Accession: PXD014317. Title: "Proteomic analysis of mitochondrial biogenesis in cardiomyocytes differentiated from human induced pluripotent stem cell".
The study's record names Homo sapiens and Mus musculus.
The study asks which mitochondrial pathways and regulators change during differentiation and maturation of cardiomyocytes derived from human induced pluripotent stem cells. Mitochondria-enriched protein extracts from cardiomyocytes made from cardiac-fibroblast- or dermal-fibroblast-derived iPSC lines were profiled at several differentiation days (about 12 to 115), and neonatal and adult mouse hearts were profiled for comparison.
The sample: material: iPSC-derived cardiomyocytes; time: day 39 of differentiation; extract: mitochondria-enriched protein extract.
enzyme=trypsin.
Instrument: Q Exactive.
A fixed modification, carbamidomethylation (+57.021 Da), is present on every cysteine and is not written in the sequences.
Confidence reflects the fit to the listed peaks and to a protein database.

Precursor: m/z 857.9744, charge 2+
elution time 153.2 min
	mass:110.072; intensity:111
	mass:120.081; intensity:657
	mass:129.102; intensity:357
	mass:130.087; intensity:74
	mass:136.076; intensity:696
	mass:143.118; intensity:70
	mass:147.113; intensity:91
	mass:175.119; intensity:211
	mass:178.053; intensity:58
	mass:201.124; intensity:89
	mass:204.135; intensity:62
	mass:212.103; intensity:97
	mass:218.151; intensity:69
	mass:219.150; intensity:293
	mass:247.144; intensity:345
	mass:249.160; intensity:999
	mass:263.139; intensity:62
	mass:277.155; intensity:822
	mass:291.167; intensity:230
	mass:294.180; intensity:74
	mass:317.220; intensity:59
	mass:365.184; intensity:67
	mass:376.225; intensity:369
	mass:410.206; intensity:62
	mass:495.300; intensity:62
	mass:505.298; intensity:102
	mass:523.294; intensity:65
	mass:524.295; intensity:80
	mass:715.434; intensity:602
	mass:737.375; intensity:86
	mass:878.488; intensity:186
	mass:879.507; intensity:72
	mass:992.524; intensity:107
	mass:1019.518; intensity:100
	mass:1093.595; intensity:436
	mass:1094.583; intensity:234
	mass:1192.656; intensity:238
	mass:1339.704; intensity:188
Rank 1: YIVFVTNYPLTISGK - almost certain, 99%
Modified residues: none; Formula: C83H127N17O22; Monoisotopic mass: 1713.9342 Da; Error: +0.1 ppm; Bonds covered: 11 of 14; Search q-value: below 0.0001; Protein: Medium-chain acyl-CoA ligase ACSF2, mitochondrial (ACSF2, Q96CM8); Location: 585-599; Organism: Homo sapiens; Precursor neutral mass: 1713.934 Da; Order taken from the database: Y1-I2, P9-L10, T11-I12
What each peak is: 120.081 = imm F, 129.102 = y1-H2O, 130.087 = y1-NH3, 136.076 = imm Y, 147.113 = y1, 201.124 = int. VT, 204.135 = y2, 219.150 = int. VF-CO, 247.144 = int. VF, 249.160 = a2, 277.155 = b2, 291.167 = y3, 376.225 = b3, 495.300 = a4, 505.298 = y5, 523.294 = b4, 715.434 = y7, 878.488 = y8, 992.524 = y9, 1093.595 = y10, 1192.656 = y11, 1339.704 = y12